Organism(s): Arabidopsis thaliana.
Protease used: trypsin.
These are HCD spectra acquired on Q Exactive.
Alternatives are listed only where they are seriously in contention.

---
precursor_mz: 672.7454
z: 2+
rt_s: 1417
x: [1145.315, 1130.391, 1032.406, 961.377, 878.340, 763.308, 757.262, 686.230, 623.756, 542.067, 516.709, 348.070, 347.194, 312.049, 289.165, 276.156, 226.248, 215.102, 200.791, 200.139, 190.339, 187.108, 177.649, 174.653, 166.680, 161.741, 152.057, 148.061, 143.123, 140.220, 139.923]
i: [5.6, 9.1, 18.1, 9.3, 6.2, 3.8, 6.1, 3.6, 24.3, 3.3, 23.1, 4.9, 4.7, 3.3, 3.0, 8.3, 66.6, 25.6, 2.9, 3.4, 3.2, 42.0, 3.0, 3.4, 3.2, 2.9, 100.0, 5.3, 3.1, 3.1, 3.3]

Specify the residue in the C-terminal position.
E = glutamate.

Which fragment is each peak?
148.061 y1; 276.156 y2; 347.194 y3; 763.308 y7; 878.340 y8; 1130.391 y10; 215.102 b2; 961.377 y9-H3PO4; 1032.406 y10-H3PO4; 516.709 y10-H3PO4 2+; 187.108 a2; 623.756 precursor-H3PO4 2+; 200.139 internal AK

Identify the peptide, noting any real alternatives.
* DVAT[Phospho]DDDDAAKE, almost certain, 99%

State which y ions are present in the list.
y1, y2, y3, y7, y8 and y10.

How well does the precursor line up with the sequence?
Error in ppm: -0.3 (calculated m/z 672.7456).

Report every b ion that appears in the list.
b2.

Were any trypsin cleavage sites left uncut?
1 found, after K11.